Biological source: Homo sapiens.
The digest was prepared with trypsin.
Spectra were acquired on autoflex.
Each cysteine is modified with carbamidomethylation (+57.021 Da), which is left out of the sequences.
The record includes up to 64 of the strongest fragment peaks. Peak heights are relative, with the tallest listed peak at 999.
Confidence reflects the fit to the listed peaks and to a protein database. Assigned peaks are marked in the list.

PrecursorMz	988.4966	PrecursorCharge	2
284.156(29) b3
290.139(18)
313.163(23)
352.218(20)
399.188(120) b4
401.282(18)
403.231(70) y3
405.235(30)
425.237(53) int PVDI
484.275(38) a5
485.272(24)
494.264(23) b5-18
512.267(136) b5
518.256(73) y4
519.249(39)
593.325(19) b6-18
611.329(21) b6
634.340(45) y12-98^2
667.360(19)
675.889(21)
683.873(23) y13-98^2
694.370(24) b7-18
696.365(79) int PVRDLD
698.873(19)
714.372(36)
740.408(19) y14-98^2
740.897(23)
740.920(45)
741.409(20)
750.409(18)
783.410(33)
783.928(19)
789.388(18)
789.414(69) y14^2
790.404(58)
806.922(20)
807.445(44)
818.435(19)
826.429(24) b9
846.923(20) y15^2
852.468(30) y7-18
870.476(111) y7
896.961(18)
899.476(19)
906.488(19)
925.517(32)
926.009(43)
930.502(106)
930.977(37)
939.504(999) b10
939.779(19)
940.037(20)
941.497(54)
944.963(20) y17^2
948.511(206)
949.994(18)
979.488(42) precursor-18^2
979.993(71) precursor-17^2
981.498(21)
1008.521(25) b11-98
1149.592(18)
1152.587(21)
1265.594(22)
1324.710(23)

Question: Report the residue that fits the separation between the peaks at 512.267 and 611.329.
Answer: The gap comes to 99.062. The residue that fits is valine (V), residue mass 99.068.

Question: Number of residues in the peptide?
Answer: The peptide has 18 residues.

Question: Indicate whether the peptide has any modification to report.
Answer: Yes, it carries phosphorylation on S11.

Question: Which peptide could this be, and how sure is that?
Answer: SPVDIVTGGIS[Phospho]PVRDLDR (firm)

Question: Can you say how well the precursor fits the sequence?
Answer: theoretical_mz=988.4961; error=+0.5 ppm.

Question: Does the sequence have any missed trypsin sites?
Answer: Missed sites: 1, after R14.

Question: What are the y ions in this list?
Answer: y3, y4, y7, y14, y15 and y17.